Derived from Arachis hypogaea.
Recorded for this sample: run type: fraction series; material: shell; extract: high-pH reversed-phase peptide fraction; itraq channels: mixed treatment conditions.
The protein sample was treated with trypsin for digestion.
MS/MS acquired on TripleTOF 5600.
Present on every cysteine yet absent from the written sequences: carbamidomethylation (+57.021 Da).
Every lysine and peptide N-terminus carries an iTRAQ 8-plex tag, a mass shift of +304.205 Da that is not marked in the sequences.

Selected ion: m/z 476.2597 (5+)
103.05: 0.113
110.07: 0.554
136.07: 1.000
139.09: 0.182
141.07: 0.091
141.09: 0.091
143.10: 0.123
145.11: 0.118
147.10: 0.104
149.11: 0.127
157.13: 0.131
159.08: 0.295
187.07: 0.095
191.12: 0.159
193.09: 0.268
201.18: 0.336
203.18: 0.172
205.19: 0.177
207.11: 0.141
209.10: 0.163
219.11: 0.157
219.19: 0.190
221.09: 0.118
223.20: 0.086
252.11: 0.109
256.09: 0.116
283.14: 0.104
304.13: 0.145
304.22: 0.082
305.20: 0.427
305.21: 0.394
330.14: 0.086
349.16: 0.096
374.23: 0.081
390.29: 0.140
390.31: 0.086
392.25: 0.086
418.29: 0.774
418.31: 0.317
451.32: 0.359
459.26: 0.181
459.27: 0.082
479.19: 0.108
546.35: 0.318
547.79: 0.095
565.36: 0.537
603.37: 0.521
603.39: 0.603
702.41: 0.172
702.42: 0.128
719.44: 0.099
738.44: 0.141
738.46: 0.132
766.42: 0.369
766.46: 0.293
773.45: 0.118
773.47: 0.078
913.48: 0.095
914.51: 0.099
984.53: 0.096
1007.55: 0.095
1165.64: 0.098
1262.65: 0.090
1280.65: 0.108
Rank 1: LQGYFAIDASSFAHNK - 99%
Elemental formula: C95[13C]14H165N27[15N]2O30
Share of listed intensity explained: 46%
Backbone bonds with an ion: 14 of 15
Order taken from the database: S11-F12
Matched peaks: y1 451.32; y2 565.36; y3 702.42; y4 773.45; y6 1007.55; y7^2 547.79; y8 1165.64; y9 1280.65; b1 418.29; b2 546.35; b3 603.37; b4 766.46; b5 913.48; b6 984.53; y9-H2O 1262.65; a1 390.29; a4 738.44; immonium H 110.07; immonium Y 136.07; tag ion 305.21